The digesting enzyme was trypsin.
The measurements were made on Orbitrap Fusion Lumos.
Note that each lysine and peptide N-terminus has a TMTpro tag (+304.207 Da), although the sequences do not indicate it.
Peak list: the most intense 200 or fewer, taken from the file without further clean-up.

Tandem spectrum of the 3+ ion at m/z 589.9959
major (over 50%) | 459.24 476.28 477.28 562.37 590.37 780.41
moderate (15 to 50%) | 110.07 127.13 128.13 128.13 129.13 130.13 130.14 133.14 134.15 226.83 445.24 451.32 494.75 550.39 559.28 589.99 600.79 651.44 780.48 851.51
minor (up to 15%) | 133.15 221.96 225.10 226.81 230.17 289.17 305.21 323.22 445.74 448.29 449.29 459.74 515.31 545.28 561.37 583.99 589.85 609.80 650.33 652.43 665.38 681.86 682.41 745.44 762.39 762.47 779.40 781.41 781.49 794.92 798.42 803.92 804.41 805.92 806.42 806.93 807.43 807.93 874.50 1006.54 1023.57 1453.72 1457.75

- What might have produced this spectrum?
  TGTTN[+0.9840]HAETVK (99%)

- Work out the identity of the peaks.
  451.32 → y1
550.39 → y2
651.44 → y3
780.48 → y4
851.51 → y5
681.86 → y10²⁺
665.38 → b4
780.41 → b5
459.24 → b6²⁺
494.75 → b7²⁺
559.28 → b8²⁺
609.80 → b9²⁺
762.47 → y4-H2O
762.39 → b5-H2O
600.79 → b9-H2O²⁺
650.33 → b10-H2O²⁺
583.99 → precursor-H2O³⁺
589.99 → precursor³⁺
110.07 → imm(H)
305.21 → whole tag
127.13 → reporter ion
128.13 → reporter ion
128.13 → reporter ion
129.13 → reporter ion
130.13 → reporter ion
130.14 → reporter ion
133.14 → reporter ion
133.15 → reporter ion
134.15 → reporter ion
459.74 → b6²⁺ iso1
652.43 → y3 iso1
781.41 → b5 iso1
781.49 → y4 iso1

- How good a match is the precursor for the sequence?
  Computed m/z 589.9959, giving -0.1 ppm error.